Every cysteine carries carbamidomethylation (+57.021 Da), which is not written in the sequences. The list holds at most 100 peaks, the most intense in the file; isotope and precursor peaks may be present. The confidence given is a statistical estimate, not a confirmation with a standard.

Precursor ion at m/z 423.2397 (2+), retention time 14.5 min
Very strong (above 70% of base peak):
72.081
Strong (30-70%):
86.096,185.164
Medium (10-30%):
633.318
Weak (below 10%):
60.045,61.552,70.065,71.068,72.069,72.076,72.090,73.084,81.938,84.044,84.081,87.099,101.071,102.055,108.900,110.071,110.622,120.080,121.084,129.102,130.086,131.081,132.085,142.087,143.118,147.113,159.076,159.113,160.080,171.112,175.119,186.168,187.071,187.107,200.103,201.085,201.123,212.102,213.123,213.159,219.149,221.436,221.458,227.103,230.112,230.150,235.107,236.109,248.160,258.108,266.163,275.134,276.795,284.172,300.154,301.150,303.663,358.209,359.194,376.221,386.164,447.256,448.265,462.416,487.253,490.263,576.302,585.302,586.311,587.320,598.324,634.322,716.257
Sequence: VLGEAQTK (confidence 0.99)
Modified residues: none | Molecular formula: C36H64N10O13 | Calculated mass: 844.4654 Da | Precursor error: -0.7 ppm | Bonds covered: 6 of 7 | Organism: Homo sapiens | Precursor neutral mass: 844.465 Da
Peak assignments: 72.081 = imm V; 86.096 = imm L/I; 185.164 = a2; 633.318 = y6; 213.159 = b2; 129.102 = y1-H2O; 248.160 = y2; 73.084 = imm V isotope; 159.076 = int. GE-CO; 447.256 = y4; 147.113 = y1; 187.071 = int. GE; 84.081 = imm K-NH3; 186.168 = a2 isotope; 101.071 = imm Q; 200.103 = int. AQ; 258.108 = int. GEA; 359.194 = y3-NH3; 358.209 = y3-H2O; 130.086 = y1-NH3; 634.322 = y6 isotope; 84.044 = imm E-H2O; 171.112 = int. LG; 87.099 = imm L/I isotope; 376.221 = y3; 230.150 = y2-H2O; 598.324 = b6; 160.080 = int. GE-CO isotope; 576.302 = y5; 143.118 = int. LG-CO; 201.085 = int. EA; 102.055 = imm E; 386.164 = int. GEAQ; 230.112 = int. QT; 212.102 = int. QT-H2O; 300.154 = int. LGE; 301.150 = int. AQT

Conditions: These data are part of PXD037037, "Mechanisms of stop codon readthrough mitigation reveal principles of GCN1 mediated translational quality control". Organisms in this study: Caenorhabditis elegans and Homo sapiens. The proteins underwent trypsin digestion. Acquired on Q Exactive HF with HCD.